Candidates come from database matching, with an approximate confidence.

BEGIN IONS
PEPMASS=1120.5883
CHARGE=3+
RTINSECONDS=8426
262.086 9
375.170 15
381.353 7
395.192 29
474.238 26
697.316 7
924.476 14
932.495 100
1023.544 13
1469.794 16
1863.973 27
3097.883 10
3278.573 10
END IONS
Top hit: M(+15.99)NIVPIVNTNDAVVPPAEPNSDLQGVNVISVK [possible]
Neutral mass: 3358.743 Da
Ion assignments:
m/z 262.086: b2
m/z 375.170: b3
m/z 395.192: int PPAE
m/z 474.238: b4
m/z 932.495: y18++
m/z 1469.794: y14
m/z 1863.973: y18

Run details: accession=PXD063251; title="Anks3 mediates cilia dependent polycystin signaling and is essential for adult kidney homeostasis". Species sampled: Mus musculus. Sample conditions: strain: Pkd1 flox/flox; Pax8rtTA; TetOCre; material: primary kidney cell culture; extract: anti-Anks3 immunoprecipitate, 75 kDa gel band. Enzyme used for proteolysis: trypsin. MS/MS acquired on Q Exactive Plus.